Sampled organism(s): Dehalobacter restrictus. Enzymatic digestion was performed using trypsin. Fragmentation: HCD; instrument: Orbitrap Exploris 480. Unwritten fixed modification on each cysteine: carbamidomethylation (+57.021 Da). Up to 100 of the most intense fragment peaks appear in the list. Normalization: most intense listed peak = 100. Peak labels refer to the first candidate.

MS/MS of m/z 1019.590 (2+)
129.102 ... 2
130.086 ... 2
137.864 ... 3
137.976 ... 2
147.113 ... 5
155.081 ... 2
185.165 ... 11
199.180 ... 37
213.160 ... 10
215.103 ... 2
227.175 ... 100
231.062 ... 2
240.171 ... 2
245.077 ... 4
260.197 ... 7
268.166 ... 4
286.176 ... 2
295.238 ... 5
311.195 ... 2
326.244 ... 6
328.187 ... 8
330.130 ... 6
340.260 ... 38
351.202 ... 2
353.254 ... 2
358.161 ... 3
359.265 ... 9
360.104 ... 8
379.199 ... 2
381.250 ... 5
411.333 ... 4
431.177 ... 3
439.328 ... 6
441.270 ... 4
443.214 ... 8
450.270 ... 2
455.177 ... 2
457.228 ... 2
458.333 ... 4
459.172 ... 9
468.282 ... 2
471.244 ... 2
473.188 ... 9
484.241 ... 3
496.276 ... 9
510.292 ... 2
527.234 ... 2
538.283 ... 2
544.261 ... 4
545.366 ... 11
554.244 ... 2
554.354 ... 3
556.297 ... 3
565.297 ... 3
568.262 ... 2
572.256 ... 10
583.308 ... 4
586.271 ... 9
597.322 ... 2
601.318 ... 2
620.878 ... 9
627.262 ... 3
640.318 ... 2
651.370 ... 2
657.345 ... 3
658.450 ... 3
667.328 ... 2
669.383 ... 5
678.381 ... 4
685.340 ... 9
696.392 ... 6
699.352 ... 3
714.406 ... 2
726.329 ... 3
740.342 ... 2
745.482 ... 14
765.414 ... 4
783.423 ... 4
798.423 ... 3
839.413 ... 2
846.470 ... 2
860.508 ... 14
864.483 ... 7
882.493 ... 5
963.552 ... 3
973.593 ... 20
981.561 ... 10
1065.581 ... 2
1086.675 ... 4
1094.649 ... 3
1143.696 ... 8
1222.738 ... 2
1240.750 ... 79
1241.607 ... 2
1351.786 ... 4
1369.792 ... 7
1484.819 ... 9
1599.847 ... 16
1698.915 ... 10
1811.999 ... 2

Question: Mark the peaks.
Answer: y1 +K 147.113, y2 +L 260.197, y3 +V 359.265, y4 +V 458.333, y5 +S 545.366, y6 +L 658.450, y7 +S 745.482, y8 +D 860.508, y9 +I 973.593, y10 +I 1086.675, y11 +G 1143.696, y12 +P 1240.750, y12^2+ 620.878, y13 +E 1369.792, y14 +D 1484.819, y15 +D 1599.847, y16 +V 1698.915, y17 +I 1811.999, b2 +IL 227.175, b3 +I 340.260, b4 +V 439.328, b5 +D 554.354, b6 +D 669.383, b7 +E 798.423, b10 +PGI 1065.581, y1-H2O 129.102, y1-NH3 130.086, y12-H2O 1222.738, y13-H2O 1351.786, b6-H2O 651.370, a2 199.180, a4 411.333, PG internal 155.081, IV-CO internal 185.165, IV internal 213.160, VD internal 215.103, DD internal 231.062, DE internal 245.077, PGI internal 268.166, SVV internal 286.176, LIV internal 326.244, IVD internal 328.187, VDD internal 330.130, DDE internal 360.104, PGII internal 381.250, LIVD internal 441.270, IVDD internal 443.214, VDDE internal 459.172, PGIID internal 496.276, PGIIDS internal 583.308

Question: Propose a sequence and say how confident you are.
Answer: ILIVDDEPGIIDSLSVVLK
P(correct): 99%

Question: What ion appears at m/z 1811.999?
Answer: m/z: 1811.999 | Ion: y17 | Description: the last 17 residues (IVDDEPGIIDSLSVVLK), charge 1+

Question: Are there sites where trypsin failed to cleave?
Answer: No missed sites.

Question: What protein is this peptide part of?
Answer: Stage 0 sporulation protein A homolog (GQ588_13725, A0A857DLD9), residues 14 to 32.

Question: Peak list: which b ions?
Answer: b2, b3, b4, b5, b6, b7 and b10.